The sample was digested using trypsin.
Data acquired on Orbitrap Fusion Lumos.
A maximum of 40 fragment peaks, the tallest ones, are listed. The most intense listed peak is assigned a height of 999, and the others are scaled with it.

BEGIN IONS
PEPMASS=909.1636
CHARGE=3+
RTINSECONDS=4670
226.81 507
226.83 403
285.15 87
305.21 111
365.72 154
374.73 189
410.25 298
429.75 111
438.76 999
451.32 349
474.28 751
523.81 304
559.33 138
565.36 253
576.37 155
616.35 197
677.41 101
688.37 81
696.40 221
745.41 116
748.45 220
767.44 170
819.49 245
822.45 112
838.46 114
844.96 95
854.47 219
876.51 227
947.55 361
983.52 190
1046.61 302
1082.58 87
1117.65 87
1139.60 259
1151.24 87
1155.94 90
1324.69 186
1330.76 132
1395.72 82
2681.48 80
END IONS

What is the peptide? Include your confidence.
1) [TMTpro]-SLATAAGAVAGGVAGQGVQ[Deamidated]SAMNK[TMTpro] [confident, 99%]

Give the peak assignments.
m/z 451.32: y1
m/z 565.36: y2
m/z 696.40: y3
m/z 767.44: y4
m/z 854.47: y5
m/z 983.52: y6
m/z 1082.58: y7
m/z 1139.60: y8
m/z 1324.69: y10
m/z 1395.72: y11
m/z 576.37: b3
m/z 677.41: b4
m/z 748.45: b5
m/z 819.49: b6
m/z 876.51: b7
m/z 947.55: b8
m/z 1046.61: b9
m/z 1117.65: b10
m/z 1330.76: b13
m/z 285.15: internal-QGV
m/z 305.21: intact tag

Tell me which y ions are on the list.
y1, y2, y3, y4, y5, y6, y7, y8, y10 and y11.

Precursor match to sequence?
Calc. m/z 909.1648, error -1.3 ppm.

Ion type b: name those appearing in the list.
b3, b4, b5, b6, b7, b8, b9, b10 and b13.